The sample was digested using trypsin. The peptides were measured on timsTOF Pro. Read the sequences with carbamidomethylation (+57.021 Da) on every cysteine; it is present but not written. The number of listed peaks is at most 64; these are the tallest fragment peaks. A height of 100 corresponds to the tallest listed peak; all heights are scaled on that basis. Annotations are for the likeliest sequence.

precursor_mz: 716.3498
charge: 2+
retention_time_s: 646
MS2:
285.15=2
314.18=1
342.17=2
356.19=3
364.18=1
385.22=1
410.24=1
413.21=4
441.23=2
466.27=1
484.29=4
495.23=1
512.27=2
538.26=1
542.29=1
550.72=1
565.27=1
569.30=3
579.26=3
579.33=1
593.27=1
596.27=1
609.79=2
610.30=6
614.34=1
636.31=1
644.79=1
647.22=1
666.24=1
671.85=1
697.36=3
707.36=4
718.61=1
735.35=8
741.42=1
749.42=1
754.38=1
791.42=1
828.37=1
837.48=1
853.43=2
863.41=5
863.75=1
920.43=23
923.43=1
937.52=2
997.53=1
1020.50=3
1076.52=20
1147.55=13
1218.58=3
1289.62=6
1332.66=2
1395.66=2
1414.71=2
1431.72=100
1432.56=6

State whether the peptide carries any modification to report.
Negative.

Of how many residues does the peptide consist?
It has 16 residues.

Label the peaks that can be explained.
{"y9": 920.43, "y11": 1076.52, "y12": 1147.55, "y7": 735.35, "y14": 1289.62, "y8": 863.41, "b6": 413.21, "a7": 484.29, "b9": 697.36, "y13": 1218.58, "y5": 579.26, "b5": 356.19, "b8": 569.30, "y13 2+": 609.79, "b7": 512.27, "a6": 385.22, "b10": 754.38, "y14-H2O 2+": 636.31, "y12-H2O 2+": 565.27}

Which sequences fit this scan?
#1 AAAAAGVGQGVESSEK (0.99)